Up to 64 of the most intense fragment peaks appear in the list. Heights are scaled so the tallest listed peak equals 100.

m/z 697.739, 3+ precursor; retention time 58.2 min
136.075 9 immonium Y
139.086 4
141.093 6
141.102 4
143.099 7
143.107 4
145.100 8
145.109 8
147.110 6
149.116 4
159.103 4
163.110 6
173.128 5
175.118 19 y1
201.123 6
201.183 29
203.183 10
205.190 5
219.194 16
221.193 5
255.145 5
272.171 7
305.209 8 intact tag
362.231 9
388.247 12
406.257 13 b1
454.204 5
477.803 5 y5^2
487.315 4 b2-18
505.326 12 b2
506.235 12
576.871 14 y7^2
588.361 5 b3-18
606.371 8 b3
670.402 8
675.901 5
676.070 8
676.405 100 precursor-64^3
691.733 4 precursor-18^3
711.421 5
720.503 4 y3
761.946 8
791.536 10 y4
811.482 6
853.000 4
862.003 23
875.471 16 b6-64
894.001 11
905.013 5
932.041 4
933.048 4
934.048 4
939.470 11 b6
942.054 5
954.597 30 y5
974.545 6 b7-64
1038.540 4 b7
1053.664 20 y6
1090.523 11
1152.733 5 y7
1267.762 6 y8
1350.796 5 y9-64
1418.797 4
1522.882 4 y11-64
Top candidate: (itraq8)-TVTAM(ox)DVVYALK(itraq8)R
Conf.: near certain
Modifications: an iTRAQ 8-plex tag on the N-terminus, oxidation on M5 and an iTRAQ 8-plex tag on K12; Backbone bonds with an ion: 10 of 12; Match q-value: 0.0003

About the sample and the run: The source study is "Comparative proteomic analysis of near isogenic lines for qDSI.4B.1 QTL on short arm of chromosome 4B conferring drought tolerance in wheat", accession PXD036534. Organism of origin: Triticum aestivum. Recorded for this sample: strain: near-isogenic line pair qDSI.4B.1-8; material: flag leaf; time: 7 days after anthesis; fraction: 8. Proteolytic enzyme: trypsin. The experiment used Q Exactive HF as its mass spectrometer.